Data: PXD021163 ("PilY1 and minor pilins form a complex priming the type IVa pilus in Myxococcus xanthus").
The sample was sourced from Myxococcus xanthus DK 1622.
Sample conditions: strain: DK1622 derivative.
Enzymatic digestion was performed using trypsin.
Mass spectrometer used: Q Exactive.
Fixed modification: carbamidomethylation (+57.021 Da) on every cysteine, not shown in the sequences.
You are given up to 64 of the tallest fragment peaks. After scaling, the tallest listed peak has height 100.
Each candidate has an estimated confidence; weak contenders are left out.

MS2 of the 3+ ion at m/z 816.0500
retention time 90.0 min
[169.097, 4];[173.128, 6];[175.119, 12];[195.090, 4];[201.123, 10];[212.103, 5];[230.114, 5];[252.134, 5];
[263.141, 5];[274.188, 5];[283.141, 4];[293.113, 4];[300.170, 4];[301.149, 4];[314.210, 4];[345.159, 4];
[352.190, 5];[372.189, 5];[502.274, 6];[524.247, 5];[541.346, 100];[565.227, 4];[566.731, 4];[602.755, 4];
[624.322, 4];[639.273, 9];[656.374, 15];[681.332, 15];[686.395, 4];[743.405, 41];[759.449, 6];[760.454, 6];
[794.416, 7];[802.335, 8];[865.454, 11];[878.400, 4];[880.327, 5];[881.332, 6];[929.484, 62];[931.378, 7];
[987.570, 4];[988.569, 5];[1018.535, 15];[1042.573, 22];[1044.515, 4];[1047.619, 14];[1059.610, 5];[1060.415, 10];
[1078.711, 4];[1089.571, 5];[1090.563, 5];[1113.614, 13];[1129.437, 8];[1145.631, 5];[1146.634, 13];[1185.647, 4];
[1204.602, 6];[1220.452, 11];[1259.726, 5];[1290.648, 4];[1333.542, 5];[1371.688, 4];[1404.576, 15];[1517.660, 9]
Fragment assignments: 175.119 y1, 274.188 y2, 541.346 y5, 656.374 y6, 743.405 y7, 929.484 y8, 1042.573 y9, 1113.614 y10, 195.090 b2, 524.247 b5, 639.273 b6, 802.335 b7, 931.378 b8, 1060.415 b9, 1220.452 b10, 1333.542 b11, 1404.576 b12, 1517.660 b13, 169.097 int PA, 173.128 int SL-CO, 201.123 int SL, 293.113 int YE, 300.170 int LW, 345.159 int CLA
Peptide candidates:
1. GHSLEDYEECLALWSDPAVVR, probability 99%
Mods: only the fixed ones
Theoretical neutral mass: 2445.1271 Da
Mass error: +0.4 ppm
Bond coverage: 15 of 20
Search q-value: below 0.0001
Protein: Acetyltransferase, GNAT family (MXAN_5306, Q1D1L6)
Protein positions: 18-38
Species: Myxococcus xanthus
Order not fixed by the main ion series: G1-H2, S3-E5, P17-V19
Probably co-isolated: MGHEDYFPATAMNIALGGGFTSR (3+), giving 681.332 y7, 794.416 y8, 865.454 y9, 880.327 b7